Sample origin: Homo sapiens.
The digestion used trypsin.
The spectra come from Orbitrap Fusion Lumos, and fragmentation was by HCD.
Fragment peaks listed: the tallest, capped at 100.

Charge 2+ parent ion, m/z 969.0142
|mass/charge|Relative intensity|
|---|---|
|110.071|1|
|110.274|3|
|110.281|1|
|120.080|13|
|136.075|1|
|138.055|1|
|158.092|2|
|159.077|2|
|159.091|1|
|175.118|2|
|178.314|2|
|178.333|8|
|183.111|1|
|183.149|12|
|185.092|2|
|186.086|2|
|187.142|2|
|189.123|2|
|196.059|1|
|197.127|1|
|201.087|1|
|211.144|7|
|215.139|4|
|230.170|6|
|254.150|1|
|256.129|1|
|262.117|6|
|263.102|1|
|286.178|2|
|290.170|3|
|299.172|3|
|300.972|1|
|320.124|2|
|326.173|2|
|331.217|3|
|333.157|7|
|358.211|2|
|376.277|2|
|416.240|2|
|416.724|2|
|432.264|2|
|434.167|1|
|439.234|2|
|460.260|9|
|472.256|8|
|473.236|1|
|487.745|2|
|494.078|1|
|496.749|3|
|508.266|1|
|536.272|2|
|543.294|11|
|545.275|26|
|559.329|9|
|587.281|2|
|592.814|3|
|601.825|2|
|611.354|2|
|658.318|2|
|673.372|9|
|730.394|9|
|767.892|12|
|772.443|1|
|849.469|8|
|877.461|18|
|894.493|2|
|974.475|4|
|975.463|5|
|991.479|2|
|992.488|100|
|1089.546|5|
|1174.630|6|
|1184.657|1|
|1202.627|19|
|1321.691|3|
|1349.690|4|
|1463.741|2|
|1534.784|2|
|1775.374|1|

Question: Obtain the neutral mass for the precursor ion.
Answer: It is 1936.014 Da, since (m/z − 1.00728) × 2 gives that value.

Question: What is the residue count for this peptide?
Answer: 16 amino acid residues.

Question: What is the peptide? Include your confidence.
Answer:
1) [TMT6plex]-TEVNGFDPLFNAITGL, probability 99%

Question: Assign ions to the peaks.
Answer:
| m/z | ion |
|---|---|
| 120.080 | immonium F |
| 158.092 | NA-CO internal |
| 159.077 | TG internal |
| 183.149 | PL-CO internal |
| 186.086 | NA internal |
| 187.142 | IT-CO internal |
| 189.123 | y2+ |
| 197.127 | IT-H2O internal |
| 211.144 | PL internal |
| 215.139 | IT internal |
| 230.170 | tag ion |
| 262.117 | FN internal |
| 263.102 | FD internal |
| 286.178 | AIT internal |
| 290.170 | y3+ |
| 299.172 | NAI internal |
| 320.124 | GFD internal |
| 326.173 | DPL internal |
| 331.217 | b1+ |
| 333.157 | FNA internal |
| 358.211 | PLF internal |
| 432.264 | a2+ |
| 434.167 | NGFD internal |
| 460.260 | b2+ |
| 472.256 | PLFN internal |
| 473.236 | FDPL internal |
| 543.294 | PLFNA internal |
| 559.329 | b3+ |
| 673.372 | b4+ |
| 730.394 | b5+ |
| 849.469 | a6+ |
| 877.461 | b6+ |
| 974.475 | b7-H2O+ |
| 975.463 | b7-NH3+ |
| 992.488 | b7+ |
| 1089.546 | b8+ |
| 1174.630 | a9+ |
| 1202.627 | b9+ |
| 1321.691 | a10+ |
| 1349.690 | b10+ |
| 1463.741 | b11+ |
| 1534.784 | b12+ |